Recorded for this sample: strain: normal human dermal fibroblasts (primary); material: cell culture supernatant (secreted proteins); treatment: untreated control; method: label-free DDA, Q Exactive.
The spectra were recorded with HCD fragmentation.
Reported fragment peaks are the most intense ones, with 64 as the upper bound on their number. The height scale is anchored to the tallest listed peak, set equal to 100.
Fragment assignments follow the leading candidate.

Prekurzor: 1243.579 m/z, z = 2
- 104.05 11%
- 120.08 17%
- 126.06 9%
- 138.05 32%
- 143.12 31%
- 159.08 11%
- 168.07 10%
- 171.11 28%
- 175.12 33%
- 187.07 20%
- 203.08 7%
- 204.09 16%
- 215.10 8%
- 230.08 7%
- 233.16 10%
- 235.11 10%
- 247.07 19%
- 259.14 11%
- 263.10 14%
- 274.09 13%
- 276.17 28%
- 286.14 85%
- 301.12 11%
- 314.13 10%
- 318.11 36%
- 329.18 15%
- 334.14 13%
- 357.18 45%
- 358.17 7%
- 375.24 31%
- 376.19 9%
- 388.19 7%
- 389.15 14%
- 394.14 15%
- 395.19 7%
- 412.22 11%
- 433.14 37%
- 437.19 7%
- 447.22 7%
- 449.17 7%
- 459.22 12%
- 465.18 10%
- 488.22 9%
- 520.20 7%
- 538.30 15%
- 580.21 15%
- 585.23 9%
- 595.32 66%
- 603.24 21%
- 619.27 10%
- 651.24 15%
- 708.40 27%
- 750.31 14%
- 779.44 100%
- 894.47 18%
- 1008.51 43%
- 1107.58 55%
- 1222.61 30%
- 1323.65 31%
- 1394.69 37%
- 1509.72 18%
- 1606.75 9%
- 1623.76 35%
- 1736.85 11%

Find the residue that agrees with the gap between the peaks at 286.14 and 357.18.
Here the gap is 71.04, a match for alanine (A) with its residue mass of 71.04.

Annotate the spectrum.
  175.12 y1 +R
  276.17 y2 +T
  375.24 y3 +V
  538.30 y4 +Y
  595.32 y5 +G
  708.40 y6 +L
  779.44 y7 +A
  894.47 y8 +D
  1008.51 y9 +N
  1107.58 y10 +V
  1222.61 y11 +D
  1323.65 y12 +T
  1394.69 y13 +A
  1509.72 y14 +D
  1623.76 y15 +N
  1736.85 y16 +I
  171.11 b2 +AV
  286.14 b3 +D
  357.18 b4 +A
  488.22 b5 +M
  603.24 b6 +D
  750.31 b7 +F
  259.14 y2-NH3
  1606.75 y15-NH3
  585.23 b6-H2O
  143.12 a2
  329.18 a4
  159.08 int. DA-CO
  187.07 int. DA
  203.08 int. AM
  215.10 int. VD
  230.08 int. ND
  235.11 int. DF-CO
  247.07 int. MD
  263.10 int. DF
  301.12 int. NDA
  318.11 int. DAM
  376.19 int. DFI
  394.14 int. MDF
  433.14 int. DAMD
  465.18 int. AMDF
  104.05 imm M
  120.08 imm F

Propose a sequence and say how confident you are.
AVDAMDFINDATDVNDALGYVTR - confident, 99%

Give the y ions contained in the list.
y1, y2, y3, y4, y5, y6, y7, y8, y9, y10, y11, y12, y13, y14, y15 and y16.